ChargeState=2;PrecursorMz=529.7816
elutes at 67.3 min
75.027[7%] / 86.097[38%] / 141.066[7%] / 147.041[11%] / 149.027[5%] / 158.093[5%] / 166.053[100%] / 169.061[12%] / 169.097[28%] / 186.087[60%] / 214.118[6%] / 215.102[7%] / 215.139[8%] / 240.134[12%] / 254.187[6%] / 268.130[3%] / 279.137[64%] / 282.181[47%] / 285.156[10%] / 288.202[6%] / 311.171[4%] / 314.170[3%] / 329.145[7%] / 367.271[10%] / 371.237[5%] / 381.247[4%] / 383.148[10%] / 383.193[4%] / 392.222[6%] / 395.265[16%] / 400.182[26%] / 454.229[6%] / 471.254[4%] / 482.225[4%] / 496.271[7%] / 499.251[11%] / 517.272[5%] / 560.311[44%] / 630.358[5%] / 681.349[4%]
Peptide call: ANVDVPAIIM[+15.9949]
Probability correct: 99%
Modified residues: oxidation on M10
Precursor error: +0.8 ppm
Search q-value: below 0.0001
Species: Sordaria macrospora
Neutral mass: 1057.549 Da
Fragment annotation: 86.097 (Imm-L/I); 158.093 (a(2)); 166.053 (y(1)); 169.061 (b(2)-NH3); 169.097 (PA internal); 186.087 (b(2)); 214.118 (NV internal); 215.102 (VD internal); 215.139 (y(2)-CH4SO); 268.130 (b(3)-NH3); 279.137 (y(2)); 282.181 (PAI internal); 285.156 (b(3)); 314.170 (VDV internal); 329.145 (NVD internal); 381.247 (VPAI internal); 383.193 (DVPA internal); 392.222 (y(3)); 395.265 (PAII internal); 400.182 (b(4)); 471.254 (a(5)); 482.225 (b(5)-NH3); 499.251 (b(5)); 560.311 (y(5))

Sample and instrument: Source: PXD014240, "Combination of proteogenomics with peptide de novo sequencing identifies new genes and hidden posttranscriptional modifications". Species sampled: Sordaria macrospora. The proteins were cleaved with trypsin.